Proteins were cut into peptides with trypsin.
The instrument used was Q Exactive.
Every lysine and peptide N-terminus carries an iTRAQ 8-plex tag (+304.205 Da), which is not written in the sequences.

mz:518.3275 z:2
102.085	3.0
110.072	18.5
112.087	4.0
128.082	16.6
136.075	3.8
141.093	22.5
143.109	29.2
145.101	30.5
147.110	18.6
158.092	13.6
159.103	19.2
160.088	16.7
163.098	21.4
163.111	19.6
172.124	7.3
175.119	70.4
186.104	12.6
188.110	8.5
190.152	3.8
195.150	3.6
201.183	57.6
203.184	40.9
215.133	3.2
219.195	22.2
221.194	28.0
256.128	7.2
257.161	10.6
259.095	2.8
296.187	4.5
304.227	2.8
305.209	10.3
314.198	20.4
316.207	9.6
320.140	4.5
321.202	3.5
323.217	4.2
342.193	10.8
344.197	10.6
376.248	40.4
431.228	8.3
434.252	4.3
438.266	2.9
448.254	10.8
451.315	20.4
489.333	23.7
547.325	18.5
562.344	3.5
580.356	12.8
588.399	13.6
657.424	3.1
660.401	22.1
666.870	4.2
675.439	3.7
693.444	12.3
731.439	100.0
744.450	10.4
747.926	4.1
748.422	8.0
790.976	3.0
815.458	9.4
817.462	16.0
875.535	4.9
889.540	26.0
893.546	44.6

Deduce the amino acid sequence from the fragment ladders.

Precursor m/z 518.3275, charge 2+, neutral mass 1034.640 Da.

Take water plus a proton (19.018) as the start and read the y series from the C-terminus:
y1 175.119: +156.101 = R
y(n) 448.254: +273.135 = an unresolved gap
y(n) 547.325: +99.071 = V
y(n) 660.401: +113.076 = L/I
What remains between the final y ion and the whole peptide (MH+)? 375.25 = A with the terminal +304.21

In the b series, reading runs from the N-terminus and begins at a proton (1.007):
b1 376.248: +375.241 = A with the terminal +304.21
b2 489.333: +113.085 = L/I
b3 588.399: +99.066 = V
b4 675.439: +87.040 = S
From the last b ion to the whole peptide (MH+, less water): 342.20 = possibly R + W (order not shown)

b 675.439 plus y 175.119 differs from the neutral mass plus two protons by 186.10 = possibly W, or S + V (order not shown)

Combined: ALVS{186.10}R. These steps give only the mass of each gap. Read L as L or I.

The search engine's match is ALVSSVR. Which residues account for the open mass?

186.10 Da is SV, whose residues add up to 186.100.
Total: 1034.639 Da calculated, 1034.640 Da from the precursor.

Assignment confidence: firm, 98%
Marked peaks: 175.119 = y1 | 376.248 = b1 | 489.333 = b2 | 660.401 = y6 | 547.325 = y5 | 588.399 = b3 | 158.092 = y1-NH3 | 448.254 = y4 | 344.197 = y3-NH3 | 257.161 = y2-NH3 | 744.450 = b5-H2O | 431.228 = y4-NH3 | 112.087 = imm R-NH3 | 675.439 = b4 | 657.424 = b4-H2O